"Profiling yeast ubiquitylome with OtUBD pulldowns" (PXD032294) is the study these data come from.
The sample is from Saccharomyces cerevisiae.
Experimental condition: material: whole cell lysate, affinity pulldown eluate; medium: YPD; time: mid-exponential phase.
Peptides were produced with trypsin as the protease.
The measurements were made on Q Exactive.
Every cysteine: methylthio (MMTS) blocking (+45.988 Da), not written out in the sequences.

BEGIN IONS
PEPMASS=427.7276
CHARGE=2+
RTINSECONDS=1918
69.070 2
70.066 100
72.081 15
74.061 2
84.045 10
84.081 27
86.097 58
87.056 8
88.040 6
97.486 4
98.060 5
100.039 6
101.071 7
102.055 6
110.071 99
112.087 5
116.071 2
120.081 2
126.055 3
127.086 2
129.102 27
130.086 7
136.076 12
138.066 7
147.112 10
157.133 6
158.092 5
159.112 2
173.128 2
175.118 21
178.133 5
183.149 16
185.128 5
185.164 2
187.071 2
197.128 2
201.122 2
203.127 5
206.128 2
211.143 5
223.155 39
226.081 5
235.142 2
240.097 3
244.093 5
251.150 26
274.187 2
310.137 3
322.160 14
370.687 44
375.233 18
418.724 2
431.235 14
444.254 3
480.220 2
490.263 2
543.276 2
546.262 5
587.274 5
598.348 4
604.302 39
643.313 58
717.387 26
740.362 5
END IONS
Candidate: HLNDSLR 99%
Mods: none | Formula: C35H59N13O12 | Monoisotopic mass: 853.4406 Da | Matched intensity: 43% | Backbone bonds with an ion: 5 of 6 | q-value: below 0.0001 | Protein match: Essential for maintenance of the cell wall protein 1 (EMW1, P42842) | Species: Saccharomyces cerevisiae | Residues whose order the peaks leave open: S5-L6
Peak annotations:
- y(1), 175.118
- y(3), 375.233
- y(4), 490.263
- y(5), 604.302
- y(6), 717.387
- b(2), 251.150
- b(4), 480.220
- y(1)-NH3, 158.092
- y(5)-NH3, 587.274
- a(2), 223.155
- prec-H2O++, 418.724
- int SL-CO, 173.128
- int SL, 201.122
- imm L/I, 86.097
- imm N, 87.056
- imm D, 88.040
- imm H, 110.071
- imm R-NH3, 112.087